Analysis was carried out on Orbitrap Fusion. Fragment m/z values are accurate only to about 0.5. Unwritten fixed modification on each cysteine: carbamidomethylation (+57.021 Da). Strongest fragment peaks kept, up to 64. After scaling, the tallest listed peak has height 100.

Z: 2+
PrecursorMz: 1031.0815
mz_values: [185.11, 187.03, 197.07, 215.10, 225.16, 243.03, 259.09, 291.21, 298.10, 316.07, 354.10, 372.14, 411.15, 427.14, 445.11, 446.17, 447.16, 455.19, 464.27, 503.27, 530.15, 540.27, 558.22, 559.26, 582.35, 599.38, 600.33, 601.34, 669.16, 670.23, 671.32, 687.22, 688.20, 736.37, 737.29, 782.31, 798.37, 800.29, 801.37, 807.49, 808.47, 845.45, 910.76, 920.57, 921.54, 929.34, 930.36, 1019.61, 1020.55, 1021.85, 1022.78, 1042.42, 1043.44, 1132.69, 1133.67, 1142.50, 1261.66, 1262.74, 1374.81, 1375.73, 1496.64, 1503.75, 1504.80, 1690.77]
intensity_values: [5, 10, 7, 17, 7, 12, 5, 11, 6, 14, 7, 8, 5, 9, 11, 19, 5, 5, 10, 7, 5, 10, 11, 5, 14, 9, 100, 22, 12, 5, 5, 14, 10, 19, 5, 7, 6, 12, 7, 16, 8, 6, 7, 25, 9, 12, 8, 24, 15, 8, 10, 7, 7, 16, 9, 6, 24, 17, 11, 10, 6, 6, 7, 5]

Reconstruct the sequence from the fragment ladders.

The precursor at m/z 1031.0815 with charge 2+ has a neutral mass of 2060.148 Da.

The y series is read from the C-terminus and starts from water plus a proton (19.018):
y(n) 291.21: +272.19 = a stretch that the mass alone does not identify
y(n) 503.27: +212.06 = perhaps D + P, or L/I + V (order unknown)
y(n) 600.33: +97.06 = P
y(n) 736.37: +136.04 = a stretch that the mass alone does not identify
y(n) 807.49: +71.12 = A
y(n) 920.57: +113.08 = L/I
y(n) 1019.61: +99.04 = V
y(n) 1132.69: +113.08 = L/I
y(n) 1261.66: +128.97 = E
y(n) 1374.81: +113.15 = L/I
y(n) 1503.75: +128.94 = E
How far from the last y ion to MH+? 557.41 = a stretch that the mass alone does not identify

b series, read from the N-terminus, starting from a proton (1.007):
b2 243.03: +242.02 = perhaps E + L/I, or K/Q + N (order unknown)
b3 372.14: +129.11 = E
b(n) 558.22: +186.08 = perhaps W, or A + D, or E + G, or S + V (order unknown)
b(n) 687.22: +129.00 = E
b(n) 800.29: +113.07 = L/I
b(n) 929.34: +129.05 = E
b(n) 1042.42: +113.08 = L/I

Sequence with mass gaps: {242.02}E{186.08}ELELVLA{136.04}P{212.06}{272.19}. L = Leu or Ile.

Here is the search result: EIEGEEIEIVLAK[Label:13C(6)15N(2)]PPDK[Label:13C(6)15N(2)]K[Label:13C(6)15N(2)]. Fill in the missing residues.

242.02: EI, 242.127 by calculation
186.08: GE, 186.064 by calculation
136.04: K[Label:13C(6)15N(2)], 136.109 by calculation
212.06: PD, 212.080 by calculation
272.19: K[Label:13C(6)15N(2)]K[Label:13C(6)15N(2)], 272.218 by calculation
Total: 2060.147 Da calculated, 2060.148 Da from the precursor.

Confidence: firm, 99%
Labelled peaks: y5 at 600.33, y8 at 920.57, y11 at 1261.66, y9 at 1019.61, y5 M+1 at 601.34, y6 at 736.37, a2 at 215.10, y11 M+1 at 1262.74, y7 at 807.49, y10 at 1132.69, y9 M+1 at 1020.55, y5-H2O at 582.35, b6 at 687.22, b8 at 929.34, b6-H2O at 669.16, b2 at 243.03, b7 at 800.29, y2 at 291.21, y12 at 1374.81, b5 at 558.22, precursor-NH3++ at 1022.78, b5-H2O at 540.27, y12 M+1 at 1375.73, y8 M+1 at 921.54, y10 M+1 at 1133.67, b3 at 372.14, b8 M+1 at 930.36, y7 M+1 at 808.47, b9 at 1042.42, b7 M+1 at 801.37, y13 M+1 at 1504.80, b3-H2O at 354.10, b7-H2O at 782.31, b2-H2O at 225.16, y4 at 503.27, y15++ at 845.45, y13 at 1503.75, b5 M+1 at 559.26, b4-H2O at 411.15, a5 at 530.15, y6 M+1 at 737.29